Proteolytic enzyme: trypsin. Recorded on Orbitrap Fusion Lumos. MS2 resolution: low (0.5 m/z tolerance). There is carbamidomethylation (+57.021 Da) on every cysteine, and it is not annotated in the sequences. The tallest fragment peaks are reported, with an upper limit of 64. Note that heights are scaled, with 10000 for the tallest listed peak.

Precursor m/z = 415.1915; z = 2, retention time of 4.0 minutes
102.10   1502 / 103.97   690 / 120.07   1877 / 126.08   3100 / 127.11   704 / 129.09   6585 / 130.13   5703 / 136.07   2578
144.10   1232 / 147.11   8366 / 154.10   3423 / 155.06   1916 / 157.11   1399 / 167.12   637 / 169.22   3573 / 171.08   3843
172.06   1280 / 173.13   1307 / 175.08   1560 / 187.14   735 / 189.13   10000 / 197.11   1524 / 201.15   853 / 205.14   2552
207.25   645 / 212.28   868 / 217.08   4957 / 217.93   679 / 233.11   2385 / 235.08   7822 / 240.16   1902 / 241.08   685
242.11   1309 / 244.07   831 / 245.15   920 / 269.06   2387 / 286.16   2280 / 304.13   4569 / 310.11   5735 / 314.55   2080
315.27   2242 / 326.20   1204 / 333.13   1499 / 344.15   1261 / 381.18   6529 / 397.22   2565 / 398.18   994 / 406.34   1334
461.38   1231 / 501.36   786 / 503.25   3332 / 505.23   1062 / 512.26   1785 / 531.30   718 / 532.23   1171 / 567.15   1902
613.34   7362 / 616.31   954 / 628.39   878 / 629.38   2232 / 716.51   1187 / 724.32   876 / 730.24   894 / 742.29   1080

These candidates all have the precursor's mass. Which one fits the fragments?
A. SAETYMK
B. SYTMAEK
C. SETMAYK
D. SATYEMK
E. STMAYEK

C. Matched b and y ions: 2 for A, 2 for B, 7 for C, 2 for D and 3 for E.

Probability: 99%
Explained peaks: 103.97 (immonium M), 129.09 (y1-H2O), 136.07 (immonium Y), 147.11 (y1), 189.13 (a2), 217.08 (b2), 310.11 (y2), 381.18 (y3), 406.34 (precursor-H2O(2+)), 512.26 (y4), 613.34 (y5), 724.32 (y6-H2O), 742.29 (y6)